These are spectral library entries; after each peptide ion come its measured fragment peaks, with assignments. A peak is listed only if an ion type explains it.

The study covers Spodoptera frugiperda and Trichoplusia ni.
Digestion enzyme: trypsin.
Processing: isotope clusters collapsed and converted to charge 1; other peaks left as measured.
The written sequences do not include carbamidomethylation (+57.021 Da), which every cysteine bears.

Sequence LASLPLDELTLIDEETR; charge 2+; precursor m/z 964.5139
> 1543.79 | 999 "y13"
> 254.15 | 678 "b3-H2O"
> 272.16 | 609 "b3"
> 185.13 | 393 "b2"
> 976.49 | 350 "y8"
> 1333.65 | 294 "y11"
> 534.25 | 286 "y4"
> 326.17 | 252 "PLD internal"
> 1218.62 | 224 "y10"
> 183.15 | 223 "LP-CO internal"
> 1089.58 | 206 "y9"
> 762.36 | 187 "y6"
> 875.45 | 182 "y7"
> 276.17 | 180 "y2"
> 455.21 | 177 "PLDE internal"
> 649.28 | 175 "y5"
> 211.14 | 126 "LP internal"
> 157.13 | 122 "a2"
> 1446.73 | 121 "y12"
> 173.13 | 114 "SL-CO internal"
> 367.23 | 86 "b4-H2O"
> 568.30 | 77 "PLDEL internal"
> 175.12 | 70 "y1"
> 405.21 | 62 "y3"
> 1525.77 | 59 "y13-H2O"
> 358.16 | 53 "LDE internal"
> 669.35 | 40 "PLDELT internal"
> 1200.61 | 39 "y10-H2O"
> 159.08 | 37 "AS internal"
> 201.12 | 35 "SL internal"
> 245.08 | 34 "DE internal"
Confidence: 0.99